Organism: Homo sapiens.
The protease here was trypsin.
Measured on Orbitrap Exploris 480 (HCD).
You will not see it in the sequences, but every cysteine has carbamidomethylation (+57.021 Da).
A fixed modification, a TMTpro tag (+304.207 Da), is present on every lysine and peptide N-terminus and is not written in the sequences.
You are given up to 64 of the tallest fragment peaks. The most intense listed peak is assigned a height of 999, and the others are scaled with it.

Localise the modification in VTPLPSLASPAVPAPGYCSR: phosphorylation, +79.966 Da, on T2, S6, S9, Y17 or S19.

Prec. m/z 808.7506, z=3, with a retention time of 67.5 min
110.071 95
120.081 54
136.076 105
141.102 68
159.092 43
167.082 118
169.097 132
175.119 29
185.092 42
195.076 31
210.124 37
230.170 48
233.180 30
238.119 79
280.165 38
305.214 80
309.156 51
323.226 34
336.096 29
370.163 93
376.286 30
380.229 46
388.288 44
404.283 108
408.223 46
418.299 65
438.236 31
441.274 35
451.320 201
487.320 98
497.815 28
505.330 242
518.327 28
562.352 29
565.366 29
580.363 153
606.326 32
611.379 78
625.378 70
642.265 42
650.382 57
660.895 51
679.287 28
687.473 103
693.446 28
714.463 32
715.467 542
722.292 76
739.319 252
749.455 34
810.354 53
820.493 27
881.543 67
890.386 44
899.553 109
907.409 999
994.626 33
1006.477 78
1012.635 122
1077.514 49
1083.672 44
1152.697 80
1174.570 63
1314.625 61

Ion evidence (b6 at 899.553, b7 at 1012.635 and b8 at 1083.672) fits S9, not S6. Checked against b2 at 505.330, b4 at 715.467 and b7 at 1012.635: S9 fits, no fit for T2. S9 accounts for y6++ at 370.163, y6 at 739.319 and y8 at 907.409, which Y17 cannot do. The residue carrying it is S9: VTPLPSLAS(ph)PAVPAPGYCSR.

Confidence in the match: secure, 99%
Assignments: 136.076 Y immonium; 141.102 int(PA-CO); 167.082 int(PS-H2O); 169.097 int(PA); 175.119 y1; 185.092 int(PS); 305.214 whole tag; 336.096 int(AS(ph)P); 370.163 y6++; 376.286 a1; 404.283 b1; 487.320 b2-H2O; 505.330 b2; 642.265 y5; 687.473 a4; 715.467 b4; 722.292 y6-NH3; 739.319 y6; 810.354 y7; 881.543 b6-H2O; 890.386 y8-NH3; 899.553 b6; 907.409 y8; 994.626 b7-H2O; 1006.477 y9; 1012.635 b7; 1077.514 y10; 1083.672 b8; 1152.697 b9-H3PO4; 1174.570 y11; 1314.625 y13-H3PO4